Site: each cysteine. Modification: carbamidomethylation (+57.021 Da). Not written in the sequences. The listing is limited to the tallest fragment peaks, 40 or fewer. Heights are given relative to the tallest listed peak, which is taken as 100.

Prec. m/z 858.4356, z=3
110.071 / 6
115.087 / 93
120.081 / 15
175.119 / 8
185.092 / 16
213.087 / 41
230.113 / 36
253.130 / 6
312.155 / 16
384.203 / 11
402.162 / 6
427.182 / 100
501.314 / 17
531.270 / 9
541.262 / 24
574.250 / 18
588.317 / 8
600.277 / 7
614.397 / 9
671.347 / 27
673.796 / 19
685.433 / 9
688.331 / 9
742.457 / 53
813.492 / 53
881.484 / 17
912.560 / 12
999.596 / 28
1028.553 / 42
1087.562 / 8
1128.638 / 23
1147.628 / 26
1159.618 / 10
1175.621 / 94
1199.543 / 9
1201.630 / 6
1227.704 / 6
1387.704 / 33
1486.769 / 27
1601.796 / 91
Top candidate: VFHFPEQEGQM(+15.99)VESVAGALGVGLR (high)
Monoisotopic mass: 2572.2744 Da
Explained intensity: 28%
Protein's organism: Homo sapiens
Peak identities: 742.46 y8 | 813.49 y9 | 999.60 y11 | 1128.64 y12 | 673.80 b11++ | 501.31 y5 | 120.08 imm F | 912.56 y10 | 384.20 b3 | 614.40 y6 | 531.27 b4 | 685.43 y7 | 1199.54 b10 | 175.12 y1 | 600.28 b10++ | 110.07 imm H | 1227.70 y13

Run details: Taxonomy: Homo sapiens. The digesting enzyme was trypsin. Ion dissociation was performed by HCD.